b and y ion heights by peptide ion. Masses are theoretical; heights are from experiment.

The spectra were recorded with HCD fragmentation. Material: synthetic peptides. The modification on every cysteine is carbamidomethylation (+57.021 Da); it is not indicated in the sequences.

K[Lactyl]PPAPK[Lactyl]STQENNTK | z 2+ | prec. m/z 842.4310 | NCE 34
147.113	8	y1
248.160	10	y2
298.176	38	b2
362.203	7	y3
395.229	34	b3
466.266	38	b4
476.246	10	y4
561.275	1	y9^2+
563.319	5	b5
605.289	8	y5
609.802	44	y10^2+
645.320	6	y11^2+
693.847	12	y12^2+
733.348	10	y6
742.373	100	y13^2+
763.435	2	b6
834.395	11	y7
850.467	1	b7
921.427	27	y8
1079.573	1	b9
1121.543	8	y9
1208.616	1	b10
1218.596	96	y10
1289.633	15	y11
1386.686	73	y12
1483.739	5	y13

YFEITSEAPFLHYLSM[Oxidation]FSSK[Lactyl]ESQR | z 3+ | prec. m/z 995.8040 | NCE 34
175.119	14	y1
303.178	4	y2
311.139	100	b2
390.210	25	y3
440.182	69	b3
519.252	10	y4
553.266	4	b4
719.368	11	y5
806.400	26	y6
844.391	13	y13^2+
893.432	25	y7
1022.993	15	y16^2+
1040.501	23	y8
1058.512	8	y17^2+
1166.549	5	y19^2+
1187.536	6	y9
1217.073	7	y20^2+
1273.615	4	y21^2+
1274.568	22	y10
1338.136	2	y22^2+
1387.652	21	y11
1550.716	20	y12
1687.774	13	y13

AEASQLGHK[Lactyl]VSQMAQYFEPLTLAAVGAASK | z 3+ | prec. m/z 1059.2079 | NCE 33
147.113	3	y1
201.087	12	b2
234.145	7	y2
272.124	6	b3
305.182	7	y3
359.156	2	b4
376.219	5	y4
433.241	31	y5
487.215	3	b5
497.751	4	b9^2+
532.309	20	y6
547.285	11	b10^2+
549.830	6	y12^2+
590.801	7	b11^2+
600.299	4	b6
603.346	25	y7
654.831	16	b12^2+
674.383	26	y8
720.351	18	b13^2+
755.870	8	b14^2+
787.467	15	y9
794.379	10	b8
819.899	5	b15^2+
888.515	26	y10
901.431	9	b16^2+
994.495	26	b9
1001.599	7	y11
1039.486	3	b18^2+
1091.564	1	y21^2+
1093.564	47	b10
1098.652	100	y12
1180.596	14	b11
1227.694	30	y13
1308.654	19	b12
1374.763	32	y14
1439.695	13	b13
1510.732	20	b14
1537.826	14	y15
1638.790	11	b15
1665.885	3	y16
1736.922	1	y17
1801.854	2	b16
1948.922	2	b17

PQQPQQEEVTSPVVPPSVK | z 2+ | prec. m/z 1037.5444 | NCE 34
147.113	3	y1
226.119	31	b2
246.181	2	y2
333.213	3	y3
354.177	33	b3
430.266	12	y4
451.230	2	b4
527.319	100	y5
579.289	3	b5
626.387	5	y6
707.347	3	b6
822.508	9	y8
836.390	3	b7
909.540	2	y9
965.432	3	b8
1010.588	5	y10
1064.501	3	b9
1109.656	2	y11
1165.548	2	b10
1238.699	2	y12
1252.580	2	b11
1367.742	2	y13
1448.702	2	b13
1547.770	2	b14
1623.859	1	y15
1720.912	4	y16

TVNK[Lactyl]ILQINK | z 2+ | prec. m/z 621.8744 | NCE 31
147.113	58	y1
201.123	70	b2
261.156	100	y2
315.166	92	b3
374.240	64	y3
435.258	2	b7^2+
464.795	2	y7^2+
502.298	38	y4
515.282	36	b4
521.816	16	y8^2+
615.382	83	y5
628.366	6	b5
728.466	66	y6
741.451	2	b6
869.509	2	b7
928.583	23	y7
982.593	3	b8
1042.625	86	y8

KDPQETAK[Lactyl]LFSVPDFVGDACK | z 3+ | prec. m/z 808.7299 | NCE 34
147.113	100	y1
244.129	37	b2
275.618	13	y5^2+
485.746	36	b8^2+
699.331	24	b6
727.853	24	y13^2+
770.368	24	b7
827.911	23	y14^2+
970.484	96	b8
1083.568	68	b9
1317.668	17	b11

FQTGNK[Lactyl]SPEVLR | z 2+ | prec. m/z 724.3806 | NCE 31
175.119	80	y1
276.134	92	b2
288.203	21	y2
377.182	18	b3
387.271	16	y3
434.203	4	b4
507.783	3	y8^2+
516.314	4	y4
548.246	4	b5
613.367	49	y5
700.399	89	y6
748.362	2	b6
900.515	39	y7
1014.558	9	y8
1071.579	45	y9
1172.627	100	y10
1300.686	5	y11

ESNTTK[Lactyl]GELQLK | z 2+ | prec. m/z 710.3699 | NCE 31
147.113	33	y1
217.082	10	b2
260.197	33	y2
331.125	6	b3
388.255	14	y3
395.682	1	b7^2+
432.173	6	b4
444.263	6	y7^2+
460.204	1	b8^2+
494.787	7	y8^2+
501.340	24	y4
533.220	2	b5
545.311	3	y9^2+
630.382	8	y5
637.317	2	b11^2+
687.404	100	y6
733.336	1	b6
790.358	1	b7
887.520	49	y7
919.400	1	b8
988.567	41	y8
1089.615	17	y9
1203.658	6	y10

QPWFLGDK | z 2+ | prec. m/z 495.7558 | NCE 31
147.113	68	y1
216.626	4	y4^2+
226.119	20	b2
262.140	25	y2
290.160	1	y5^2+
319.161	100	y3
383.200	16	y6^2+
412.198	5	b3
431.727	1	y7^2+
432.245	71	y4
579.314	65	y5
672.350	1	b5
729.372	3	b6
765.393	66	y6
844.399	13	b7
862.446	4	y7